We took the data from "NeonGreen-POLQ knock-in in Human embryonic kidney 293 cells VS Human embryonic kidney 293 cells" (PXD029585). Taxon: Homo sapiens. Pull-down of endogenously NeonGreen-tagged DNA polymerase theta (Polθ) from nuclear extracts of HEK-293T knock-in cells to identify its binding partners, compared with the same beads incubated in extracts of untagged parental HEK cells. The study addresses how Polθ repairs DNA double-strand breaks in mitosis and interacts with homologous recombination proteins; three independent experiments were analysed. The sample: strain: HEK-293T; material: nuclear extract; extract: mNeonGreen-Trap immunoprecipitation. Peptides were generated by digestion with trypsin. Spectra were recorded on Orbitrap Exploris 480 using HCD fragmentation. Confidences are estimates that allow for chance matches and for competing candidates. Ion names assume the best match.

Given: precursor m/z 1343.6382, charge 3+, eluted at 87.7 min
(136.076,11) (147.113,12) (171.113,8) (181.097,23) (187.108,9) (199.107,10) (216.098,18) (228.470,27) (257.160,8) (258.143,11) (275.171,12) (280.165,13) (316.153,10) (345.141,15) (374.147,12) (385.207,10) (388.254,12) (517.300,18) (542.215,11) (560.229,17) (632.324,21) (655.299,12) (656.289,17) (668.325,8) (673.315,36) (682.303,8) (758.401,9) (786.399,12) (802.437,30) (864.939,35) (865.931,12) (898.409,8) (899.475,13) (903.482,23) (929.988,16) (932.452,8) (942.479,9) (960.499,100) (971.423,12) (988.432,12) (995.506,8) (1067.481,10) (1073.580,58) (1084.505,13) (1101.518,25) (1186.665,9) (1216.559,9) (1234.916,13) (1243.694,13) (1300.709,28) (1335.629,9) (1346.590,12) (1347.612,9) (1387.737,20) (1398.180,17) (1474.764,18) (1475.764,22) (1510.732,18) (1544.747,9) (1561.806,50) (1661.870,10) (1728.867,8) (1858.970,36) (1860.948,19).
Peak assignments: {"y1 +K": 147.113, "y2 +Q": 275.171, "y3 +L": 388.254, "y4 +E": 517.300, "y5 +D": 632.324, "y7 +GI": 802.437, "y8 +T": 903.482, "y9 +G": 960.499, "y10 +I": 1073.580, "y11 +I": 1186.665, "y12 +G": 1243.694, "y13 +G": 1300.709, "y14 +S": 1387.737, "y15 +S": 1474.764, "y16 +S": 1561.806, "y19 +PTV": 1858.970, "y19²⁺": 929.988, "y20²⁺ +M": 995.506, "b2 +TN": 216.098, "b3 +E": 345.141, "b5 +SQ": 560.229, "b6 +I": 673.315, "b9 +SNN": 988.432, "b10 +I": 1101.518, "b12 +NM": 1346.590, "y2-H2O": 257.160, "y2-NH3": 258.143, "y9-H2O": 942.479, "b5-H2O": 542.215, "b6-H2O": 655.299, "b6-NH3": 656.289, "GI internal": 171.113, "PT-H2O internal": 181.097, "SV internal": 187.108, "PT internal": 199.107, "NMQ internal": 374.147, "PTVS internal": 385.207, "Y immonium": 136.076, "y15 isotope": 1475.764}
Leading candidate: TNESQISNNINMQSYSVEMPTVSSSGGIIGTGIDELQK
Match probability: 99%
Modifications: none | Chemical formula: C167H274N46O65S2 | Calculated monoisotopic mass: 4027.8991 Da